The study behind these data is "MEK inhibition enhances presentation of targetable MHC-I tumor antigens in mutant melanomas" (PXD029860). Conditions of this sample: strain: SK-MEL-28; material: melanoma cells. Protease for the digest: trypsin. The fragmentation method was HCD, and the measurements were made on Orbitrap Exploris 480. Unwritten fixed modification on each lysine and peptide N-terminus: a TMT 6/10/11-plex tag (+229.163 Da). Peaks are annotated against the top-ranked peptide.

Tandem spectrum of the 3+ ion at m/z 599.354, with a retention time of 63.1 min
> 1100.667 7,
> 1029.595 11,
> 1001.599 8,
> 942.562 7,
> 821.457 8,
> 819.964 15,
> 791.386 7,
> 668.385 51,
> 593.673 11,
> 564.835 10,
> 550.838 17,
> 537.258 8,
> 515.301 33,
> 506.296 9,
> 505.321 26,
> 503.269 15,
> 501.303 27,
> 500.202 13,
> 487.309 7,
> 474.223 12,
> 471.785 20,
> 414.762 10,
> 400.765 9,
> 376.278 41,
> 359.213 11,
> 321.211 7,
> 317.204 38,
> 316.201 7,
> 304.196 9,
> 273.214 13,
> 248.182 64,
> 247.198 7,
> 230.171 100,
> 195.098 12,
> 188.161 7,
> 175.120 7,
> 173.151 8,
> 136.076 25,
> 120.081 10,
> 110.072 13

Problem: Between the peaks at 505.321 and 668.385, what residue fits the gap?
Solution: The two peaks differ by 163.064; this matches tyrosine (Y), residue mass 163.063.

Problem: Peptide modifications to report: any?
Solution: No, nothing to report.

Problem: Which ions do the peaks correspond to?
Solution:
230.17 cleaved tag
668.39 y3
376.28 y1
515.30 b7²⁺
505.32 y2
136.08 imm. Y
471.79 b6²⁺
593.67 precursor-NH3³⁺
1029.60 b7
414.76 b5²⁺
564.84 b8²⁺
506.30 b7-H2O²⁺
1001.60 a7
487.31 y2-H2O
942.56 b6

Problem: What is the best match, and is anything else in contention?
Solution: RLISENSVYEK, 99%

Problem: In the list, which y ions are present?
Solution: y1, y2 and y3.

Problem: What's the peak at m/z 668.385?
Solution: m/z: 668.385 | Ion: y3 | Description: the last 3 residues (YEK), charge 1+